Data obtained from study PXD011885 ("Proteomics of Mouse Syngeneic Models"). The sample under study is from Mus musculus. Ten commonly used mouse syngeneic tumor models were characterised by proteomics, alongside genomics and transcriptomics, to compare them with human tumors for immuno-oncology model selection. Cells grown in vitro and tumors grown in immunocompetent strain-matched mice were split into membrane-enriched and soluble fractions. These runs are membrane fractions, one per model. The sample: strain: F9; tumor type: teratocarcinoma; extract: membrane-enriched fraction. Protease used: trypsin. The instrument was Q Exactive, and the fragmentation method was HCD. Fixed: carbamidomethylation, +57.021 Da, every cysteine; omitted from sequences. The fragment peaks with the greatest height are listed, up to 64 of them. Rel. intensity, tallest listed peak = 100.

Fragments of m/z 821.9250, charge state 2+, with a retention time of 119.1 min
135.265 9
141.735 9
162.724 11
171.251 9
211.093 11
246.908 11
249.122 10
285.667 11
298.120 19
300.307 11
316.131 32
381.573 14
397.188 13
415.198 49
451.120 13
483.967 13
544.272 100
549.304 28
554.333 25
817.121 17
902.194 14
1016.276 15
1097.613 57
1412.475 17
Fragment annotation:
y_5+	544.272
y_10+	1097.613
y_10++	549.304
b_2+	316.131
b_3+	415.198
b_2-H2O+	298.120
b_3-H2O+	397.188
PPIFV internal	554.333
Sequence: EWVMPPIFVPENGK
Conf.: fairly high, 90%
Could also be: none close
Elemental formula: C78H115N17O20S | Precursor error: +7.9 ppm | Share of listed intensity explained: 62% | Backbone bonds with an ion: 4 of 13 | Protein: Cadherin-3 (Cdh3, P10287) | Species: Mus musculus | Precursor neutral mass: 1641.835 Da | Stretches of unproven order: E1-W2, P5-V9, P10-K14